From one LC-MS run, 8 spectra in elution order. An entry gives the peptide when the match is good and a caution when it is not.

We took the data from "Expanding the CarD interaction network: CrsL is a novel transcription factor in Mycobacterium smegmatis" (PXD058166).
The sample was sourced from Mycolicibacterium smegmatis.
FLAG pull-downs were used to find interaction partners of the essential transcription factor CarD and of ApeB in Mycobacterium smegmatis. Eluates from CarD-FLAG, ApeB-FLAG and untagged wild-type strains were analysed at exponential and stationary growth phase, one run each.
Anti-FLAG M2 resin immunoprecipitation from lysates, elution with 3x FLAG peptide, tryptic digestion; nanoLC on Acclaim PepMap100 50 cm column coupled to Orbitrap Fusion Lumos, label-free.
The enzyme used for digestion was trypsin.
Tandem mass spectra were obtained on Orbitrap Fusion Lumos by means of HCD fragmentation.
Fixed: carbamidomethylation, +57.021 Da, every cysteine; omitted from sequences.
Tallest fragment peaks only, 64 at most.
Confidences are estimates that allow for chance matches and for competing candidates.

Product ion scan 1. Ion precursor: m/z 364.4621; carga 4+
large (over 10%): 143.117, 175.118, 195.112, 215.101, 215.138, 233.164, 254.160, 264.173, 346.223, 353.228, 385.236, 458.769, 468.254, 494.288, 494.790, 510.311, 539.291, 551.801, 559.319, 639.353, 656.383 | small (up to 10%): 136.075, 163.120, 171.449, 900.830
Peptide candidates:
1. RPVDAFLEVRPR (very strong, 98%)
Chemical formula: C65H107N21O17 | Theoretical neutral mass: 1453.8154 Da | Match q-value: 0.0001 | Protein: NAD(P)H nitroreductase acg (MSMEI_5108, I7G751)
Ion assignments: 385.236 [y6++], 264.173 [y4++], 254.160 [b2], 468.254 [b4], 458.769 [y7++], 175.118 [y1], 539.291 [b5], 494.790 [y8++ iso1], 494.288 [y8++], 353.228 [b3], 639.353 [y5-NH3], 510.311 [y4-NH3], 551.801 [y9++], 656.383 [y5], 215.101 [int(VD)]

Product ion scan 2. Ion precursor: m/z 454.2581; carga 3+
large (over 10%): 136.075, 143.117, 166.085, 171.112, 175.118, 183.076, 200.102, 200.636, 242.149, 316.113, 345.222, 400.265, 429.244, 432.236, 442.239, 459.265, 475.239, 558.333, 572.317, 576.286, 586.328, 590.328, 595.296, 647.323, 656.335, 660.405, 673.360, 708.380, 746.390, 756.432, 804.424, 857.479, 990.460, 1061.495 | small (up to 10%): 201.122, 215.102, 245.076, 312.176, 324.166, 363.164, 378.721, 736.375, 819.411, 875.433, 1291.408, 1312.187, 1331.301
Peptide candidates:
1. YGLAVTGIADPKR (strong, 90%)
Chemical formula: C61H101N17O18 | Theoretical neutral mass: 1359.7510 Da | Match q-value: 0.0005 | Protein: Selenide, water dikinase (selD, I7G6L5)
Ion assignments: 136.075 [immonium Y], 175.118 [y1], 400.265 [y3], 857.479 [y8], 586.328 [y5], 756.432 [y7], 429.244 [y8++], 200.636 [y3++], 378.721 [y7++]
Likely co-fragmented peptide: VKGGFTVDVNGIR/3 at m/z 454.59, with 345.222 [y3], 459.265 [y4], 558.333 [y5], 590.328 [b6], 673.360 [y6], 804.424 [b8]

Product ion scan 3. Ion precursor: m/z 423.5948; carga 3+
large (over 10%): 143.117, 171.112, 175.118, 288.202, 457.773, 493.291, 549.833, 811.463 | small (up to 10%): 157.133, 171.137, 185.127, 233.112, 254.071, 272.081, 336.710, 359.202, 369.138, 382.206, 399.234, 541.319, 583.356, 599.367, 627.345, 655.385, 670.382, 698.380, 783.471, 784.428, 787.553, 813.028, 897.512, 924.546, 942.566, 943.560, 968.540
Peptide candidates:
1. AVLAIERVELR (very strong, 99%)
Chemical formula: C56H101N17O16 | Theoretical neutral mass: 1267.7612 Da | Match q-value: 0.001 | Protein: Acyltransferase plsB1 (MSMEI_4586, I7FQL6)
Ion assignments: 549.833 [y9++], 143.117 [a2], 493.291 [y8++], 288.202 [y2], 171.112 [b2], 457.773 [y7++], 175.118 [y1], 336.710 [y5++], 157.133 [int(LA-CO)], 185.127 [int(LA)], 784.428 [y6-NH3], 897.512 [y7-NH3], 599.367 [y10++], 968.540 [y8-NH3], 541.319 [y9-NH3++], 399.234 [y3-H2O], 655.385 [y5-NH3]

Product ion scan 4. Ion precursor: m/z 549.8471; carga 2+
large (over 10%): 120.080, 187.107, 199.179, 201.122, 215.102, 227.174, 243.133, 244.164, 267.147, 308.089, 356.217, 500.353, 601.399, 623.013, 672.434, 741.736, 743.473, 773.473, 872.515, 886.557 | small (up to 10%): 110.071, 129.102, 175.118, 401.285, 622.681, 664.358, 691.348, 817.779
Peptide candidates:
1. LLEAATVLLR (very strong, 99%)
Chemical formula: C50H91N13O14 | Theoretical neutral mass: 1097.6808 Da | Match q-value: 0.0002 | Protein: Transcriptional regulator, TetR family protein (MSMEG_1430, A0QSC4)
Ion assignments: 199.179 [a2], 872.515 [y8], 743.473 [y7], 227.174 [b2], 672.434 [y6], 601.399 [y5], 201.122 [int(TV)], 243.133 [int(LE)], 500.353 [y4], 356.217 [b3], 401.285 [y3], 175.118 [y1]

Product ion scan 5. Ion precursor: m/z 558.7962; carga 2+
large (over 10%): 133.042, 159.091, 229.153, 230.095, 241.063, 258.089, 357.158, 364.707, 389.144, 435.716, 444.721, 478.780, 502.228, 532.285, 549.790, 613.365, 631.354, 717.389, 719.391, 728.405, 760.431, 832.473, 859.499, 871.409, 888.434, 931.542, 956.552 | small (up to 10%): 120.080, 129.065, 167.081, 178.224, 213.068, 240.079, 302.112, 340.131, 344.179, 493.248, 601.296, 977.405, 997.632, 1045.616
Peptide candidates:
1. CPVFRLDPL (very strong, 99%)
Chemical formula: C51H81N13O13S | Theoretical neutral mass: 1115.5798 Da | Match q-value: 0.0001
Ion assignments: 229.153 [y2], 435.716 [b7-H2O++], 888.434 [b7], 859.499 [y7], 760.431 [y6], 549.790 [parent-H2O++], 357.158 [b3], 444.721 [b7++], 871.409 [b7-NH3], 532.285 [int(FRLD)], 728.405 [int(PVFRLD)], 478.780 [y8++], 133.042 [a1], 956.552 [y8], 258.089 [b2], 230.095 [a2], 613.365 [y5], 344.179 [y3], 120.080 [immonium F], 240.079 [b2-H2O], 493.248 [b8++]

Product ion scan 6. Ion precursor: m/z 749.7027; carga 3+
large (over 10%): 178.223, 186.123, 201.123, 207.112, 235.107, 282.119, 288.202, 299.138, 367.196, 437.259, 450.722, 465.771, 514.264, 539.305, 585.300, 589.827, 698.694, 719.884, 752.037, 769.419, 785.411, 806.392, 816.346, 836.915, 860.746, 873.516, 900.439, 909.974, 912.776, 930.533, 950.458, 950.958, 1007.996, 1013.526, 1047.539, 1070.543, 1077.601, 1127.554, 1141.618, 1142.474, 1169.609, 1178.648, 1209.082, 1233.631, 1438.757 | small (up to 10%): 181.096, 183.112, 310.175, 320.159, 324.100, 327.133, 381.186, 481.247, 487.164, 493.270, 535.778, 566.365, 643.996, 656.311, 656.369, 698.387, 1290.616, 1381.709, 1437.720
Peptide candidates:
1. YAINNSFGFGGHNVALAFGKY (strong, 90%)
Chemical formula: C106H147N27O28 | Theoretical neutral mass: 2246.0909 Da | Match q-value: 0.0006 | Protein: 3-oxoacyl-[acyl-carrier-protein] synthase 2 (MSMEG_4328, A0R0B5)
Ion assignments: 235.107 [b2], 207.112 [a2], 950.958 [y18++ iso1], 769.419 [y7], 367.196 [y3], 514.264 [y4], 950.458 [y18++], 585.300 [y5], 1233.631 [y12], 1437.720 [y14], 310.175 [y2], 698.387 [y6]

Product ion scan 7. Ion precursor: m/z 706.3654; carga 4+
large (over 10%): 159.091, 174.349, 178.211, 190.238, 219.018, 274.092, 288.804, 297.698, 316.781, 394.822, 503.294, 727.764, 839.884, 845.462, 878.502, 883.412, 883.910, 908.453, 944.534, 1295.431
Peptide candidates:
1. VTEELDQVVKDHEDQIVGWVGWLK (weak, 60%)
Ion assignments: 845.462 [y7], 883.910 [b15++ iso1], 944.534 [y8], 503.294 [y4], 883.412 [b15++], 159.091 [immonium W], 908.453 [y23+++]

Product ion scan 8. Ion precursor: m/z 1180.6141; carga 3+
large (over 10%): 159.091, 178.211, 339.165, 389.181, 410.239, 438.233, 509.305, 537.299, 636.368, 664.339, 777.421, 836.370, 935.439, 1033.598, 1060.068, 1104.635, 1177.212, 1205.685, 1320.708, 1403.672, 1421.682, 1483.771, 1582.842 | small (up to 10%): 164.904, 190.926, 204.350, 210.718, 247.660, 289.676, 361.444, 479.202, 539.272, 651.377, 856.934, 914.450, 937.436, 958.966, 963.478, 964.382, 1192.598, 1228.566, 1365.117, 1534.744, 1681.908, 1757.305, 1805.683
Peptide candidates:
1. AHGGELVLGEEVTEPPSGVVVYDTAPTALLSIYR (strong, 90%)
Chemical formula: C159H251N39O52 | Theoretical neutral mass: 3538.8195 Da | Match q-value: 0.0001 | Protein: P49 protein (MSMEG_2377, A0QUY1)
Ion assignments: 1033.598 [y9], 1060.068 [y20++], 537.299 [int(PPSGVV)], 1421.682 [b14], 1205.685 [y11], 438.233 [int(PPSGV)], 1483.771 [y13], 1320.708 [y12], 664.339 [b7], 777.421 [b8], 339.165 [int(PPSG)], 1403.672 [b14-H2O], 1104.635 [y10], 1582.842 [y14], 1681.908 [y15], 651.377 [y5], 963.478 [b10]